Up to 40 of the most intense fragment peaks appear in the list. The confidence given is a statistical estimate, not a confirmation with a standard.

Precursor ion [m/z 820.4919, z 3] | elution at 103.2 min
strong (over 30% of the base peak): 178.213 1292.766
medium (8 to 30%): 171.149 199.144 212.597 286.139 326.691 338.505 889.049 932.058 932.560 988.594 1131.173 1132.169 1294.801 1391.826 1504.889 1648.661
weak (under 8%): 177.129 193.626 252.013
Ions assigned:
ion	m/z
a2	171.149
b2	199.144
internal GDL	286.139
y16^2	932.058
y16^2 iso1	932.560
y17^2	988.594
y20^2	1131.173
y10	1292.766
y11	1391.826
Sequence: VVGDLLSGTILVGQLELIIK[+114.0429]HK
Assignment confidence: about even
Precursor neutral mass: 2458.454 Da

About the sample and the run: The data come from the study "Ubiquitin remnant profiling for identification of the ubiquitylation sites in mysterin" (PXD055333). Sample: Homo sapiens. The sample: strain: HEK293T; material: cells; genotype: mysterin RING finger mutant (H4014N) overexpression; extract: K-ε-GG ubiquitin remnant peptide enrichment. Digested with trypsin. Fragment spectra were generated by HCD and measured on Orbitrap Fusion Lumos.